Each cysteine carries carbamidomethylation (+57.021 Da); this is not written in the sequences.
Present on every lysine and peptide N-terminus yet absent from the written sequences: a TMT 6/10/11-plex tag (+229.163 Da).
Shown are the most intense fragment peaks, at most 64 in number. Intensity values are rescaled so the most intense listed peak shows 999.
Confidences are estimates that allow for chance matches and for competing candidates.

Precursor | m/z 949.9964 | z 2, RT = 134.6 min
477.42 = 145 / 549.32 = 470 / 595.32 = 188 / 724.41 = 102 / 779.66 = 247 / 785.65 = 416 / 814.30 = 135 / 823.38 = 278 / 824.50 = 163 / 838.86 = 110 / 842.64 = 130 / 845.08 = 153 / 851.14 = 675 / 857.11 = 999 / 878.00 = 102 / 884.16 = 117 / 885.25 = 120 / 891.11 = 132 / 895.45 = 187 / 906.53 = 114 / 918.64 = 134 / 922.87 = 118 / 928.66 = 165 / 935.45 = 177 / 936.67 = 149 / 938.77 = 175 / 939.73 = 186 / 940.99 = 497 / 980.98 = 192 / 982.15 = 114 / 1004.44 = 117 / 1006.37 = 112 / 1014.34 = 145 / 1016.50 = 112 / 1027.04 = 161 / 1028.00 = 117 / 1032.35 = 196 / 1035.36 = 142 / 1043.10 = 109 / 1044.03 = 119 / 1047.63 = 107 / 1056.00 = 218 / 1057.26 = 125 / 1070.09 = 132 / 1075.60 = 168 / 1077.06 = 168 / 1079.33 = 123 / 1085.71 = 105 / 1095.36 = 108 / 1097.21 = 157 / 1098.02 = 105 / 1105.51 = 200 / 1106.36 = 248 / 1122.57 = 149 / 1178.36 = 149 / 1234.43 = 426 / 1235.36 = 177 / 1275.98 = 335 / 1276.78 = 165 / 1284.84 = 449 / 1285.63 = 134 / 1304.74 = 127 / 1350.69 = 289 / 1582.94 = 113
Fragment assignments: 549.32 [y5]; 1004.44 [y9]; 1075.60 [y10 +A]; 1304.74 [y12 +TQ]; 595.32 [b3 +SMF]; 895.45 [b6 +TQA]; 1122.57 [b8 +LN]; 1350.69 [b10 +LD]; 1105.51 [b8-NH3]; 940.99 [p-H2O++]
Proposed peptide: SMFTQALNLDSTSVR - secure
Elemental formula: C78[13C]4H136N21[15N]O27S | Bonds covered: 5 of 14 | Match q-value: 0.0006 | Stretches of unproven order: S1-F3, T4-Q5, L7-N8, L9-D10, S11-R15

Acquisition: The sample under study is from Homo sapiens. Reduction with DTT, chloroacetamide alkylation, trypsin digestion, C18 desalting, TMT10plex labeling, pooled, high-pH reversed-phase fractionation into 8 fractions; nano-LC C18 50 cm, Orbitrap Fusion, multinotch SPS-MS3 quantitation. Digested with trypsin. Instrument and fragmentation method: Orbitrap Fusion, CID. Fragment m/z values are accurate only to about 0.5.